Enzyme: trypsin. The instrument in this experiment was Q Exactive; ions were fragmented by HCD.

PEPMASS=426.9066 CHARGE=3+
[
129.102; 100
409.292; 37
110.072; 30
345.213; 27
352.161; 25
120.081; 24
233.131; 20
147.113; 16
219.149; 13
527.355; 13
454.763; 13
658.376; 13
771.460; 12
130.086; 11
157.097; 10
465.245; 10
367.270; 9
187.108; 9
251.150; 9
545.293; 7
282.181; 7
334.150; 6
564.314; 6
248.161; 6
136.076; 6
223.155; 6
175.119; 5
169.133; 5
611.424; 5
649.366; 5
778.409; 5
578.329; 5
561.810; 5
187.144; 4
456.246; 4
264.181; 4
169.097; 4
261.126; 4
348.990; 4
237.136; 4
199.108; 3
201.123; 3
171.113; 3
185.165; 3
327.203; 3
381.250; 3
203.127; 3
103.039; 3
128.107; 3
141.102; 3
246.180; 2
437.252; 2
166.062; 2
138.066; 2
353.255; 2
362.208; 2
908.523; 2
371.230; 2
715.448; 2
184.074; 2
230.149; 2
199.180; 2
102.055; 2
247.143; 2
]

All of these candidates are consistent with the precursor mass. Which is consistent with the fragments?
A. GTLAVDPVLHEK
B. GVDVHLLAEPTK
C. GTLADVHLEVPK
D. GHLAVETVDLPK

B

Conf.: near certain, 99%
Interpreted peaks:
  102.055 imm. E
  110.072 imm. H
  129.102 a2
  130.086 y1-NH3
  147.113 y1
  157.097 b2
  171.113 int. PT-CO
  199.108 int. PT
  223.155 int. HL-CO
  230.149 y2-H2O
  237.136 int. VH
  248.161 y2
  251.150 int. HL
  327.203 y3-H2O
  345.213 y3
  352.161 int. DVH
  454.763 y8²⁺
  456.246 y4-H2O
  465.245 int. DVHL
  545.293 y5
  561.810 y10²⁺
  658.376 y6
  771.460 y7
  908.523 y8